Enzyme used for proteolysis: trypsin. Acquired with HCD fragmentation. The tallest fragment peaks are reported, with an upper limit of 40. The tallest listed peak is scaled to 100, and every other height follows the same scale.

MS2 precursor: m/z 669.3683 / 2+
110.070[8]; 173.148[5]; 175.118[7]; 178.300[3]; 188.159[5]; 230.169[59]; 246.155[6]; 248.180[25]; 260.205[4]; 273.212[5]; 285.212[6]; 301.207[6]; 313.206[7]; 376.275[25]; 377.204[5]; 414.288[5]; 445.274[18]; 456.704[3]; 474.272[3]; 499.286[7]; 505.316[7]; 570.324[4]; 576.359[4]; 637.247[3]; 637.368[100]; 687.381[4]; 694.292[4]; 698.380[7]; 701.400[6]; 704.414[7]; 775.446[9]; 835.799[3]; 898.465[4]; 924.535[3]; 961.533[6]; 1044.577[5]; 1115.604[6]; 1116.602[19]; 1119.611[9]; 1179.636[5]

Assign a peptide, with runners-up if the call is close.
(tmt)-M(ox)WAQAEK(tmt) (prob. 99%)

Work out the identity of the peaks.
376.275: y(1), 505.316: y(2), 576.359: y(3), 704.414: y(4), 775.446: y(5), 961.533: y(6), 377.204: b(1), 687.381: y(4)-NH3, 499.286: b(2)-CH4SO, 570.324: b(3)-CH4SO, 698.380: b(4)-CH4SO, 898.465: b(6)-CH4SO, 637.368: parent-CH4SO 2+, 230.169: tag ion

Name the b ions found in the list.
b1.

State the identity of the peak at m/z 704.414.
It is y(4) at m/z 704.414: the last 4 residues (QAEK), charge 1+.